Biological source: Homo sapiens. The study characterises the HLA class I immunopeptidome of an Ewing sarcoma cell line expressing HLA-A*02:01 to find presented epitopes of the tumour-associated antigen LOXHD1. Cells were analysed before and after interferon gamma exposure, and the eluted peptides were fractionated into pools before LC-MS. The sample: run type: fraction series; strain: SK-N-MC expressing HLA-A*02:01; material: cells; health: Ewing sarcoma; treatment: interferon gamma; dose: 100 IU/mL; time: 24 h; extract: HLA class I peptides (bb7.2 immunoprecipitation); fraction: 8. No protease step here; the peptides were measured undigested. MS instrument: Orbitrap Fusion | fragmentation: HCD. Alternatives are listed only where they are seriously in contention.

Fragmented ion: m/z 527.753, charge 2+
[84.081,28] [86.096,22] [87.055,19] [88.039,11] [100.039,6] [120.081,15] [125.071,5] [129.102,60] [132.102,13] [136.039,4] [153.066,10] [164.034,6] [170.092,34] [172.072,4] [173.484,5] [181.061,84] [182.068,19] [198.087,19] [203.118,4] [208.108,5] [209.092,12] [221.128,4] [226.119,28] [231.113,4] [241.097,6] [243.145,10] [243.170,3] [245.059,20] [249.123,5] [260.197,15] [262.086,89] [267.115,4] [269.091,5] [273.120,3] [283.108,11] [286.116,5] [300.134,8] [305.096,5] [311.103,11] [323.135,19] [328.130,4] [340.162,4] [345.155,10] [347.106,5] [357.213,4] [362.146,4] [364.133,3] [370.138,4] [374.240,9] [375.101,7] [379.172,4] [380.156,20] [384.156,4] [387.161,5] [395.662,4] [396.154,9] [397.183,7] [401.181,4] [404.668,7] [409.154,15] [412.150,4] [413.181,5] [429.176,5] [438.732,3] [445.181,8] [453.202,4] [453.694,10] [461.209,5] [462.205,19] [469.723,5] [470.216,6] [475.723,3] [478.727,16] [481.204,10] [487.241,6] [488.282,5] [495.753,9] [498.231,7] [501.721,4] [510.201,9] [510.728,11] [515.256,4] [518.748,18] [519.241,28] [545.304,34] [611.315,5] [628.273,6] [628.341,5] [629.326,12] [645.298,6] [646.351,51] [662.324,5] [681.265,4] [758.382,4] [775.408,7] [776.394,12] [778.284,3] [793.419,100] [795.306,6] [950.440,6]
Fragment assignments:
132.102  y1 +I
260.197  y2 +K
374.240  y3 +N
488.282  y4 +N
545.304  y5 +G
646.351  y6 +T
793.419  y7 +F
262.086  b2 +NM(ox)
409.154  b3 +F
510.201  b4 +T
681.265  b6 +GN
795.306  b7 +N
462.205  b8 2+ +K
243.170  y2-NH3
357.213  y3-NH3
628.341  y6-H2O
629.326  y6-NH3
775.408  y7-H2O
776.394  y7-NH3
198.087  b2-CH4SO
245.059  b2-NH3
345.155  b3-CH4SO
778.284  b7-NH3
453.202  b8-H2O 2+
453.694  b8-NH3 2+
87.055  a1
495.753  prec-CH4SO 2+
518.748  prec-H2O 2+
519.241  prec-NH3 2+
172.072  internal GN
221.128  internal FT-CO
231.113  internal FT-H2O
243.145  internal NK
249.123  internal FT
273.120  internal TGN
286.116  internal GNN
387.161  internal TGNN
84.081  Imm-K-NH3
86.096  Imm-L/I
120.081  Imm-F
Top hit: NM(ox)FTGNNKI (prob. 99%)
Modifications: oxidation on M2
Calculated mass: 1053.4913 Da
Matched intensity: 53%
Backbone bonds with an ion: 7 of 8
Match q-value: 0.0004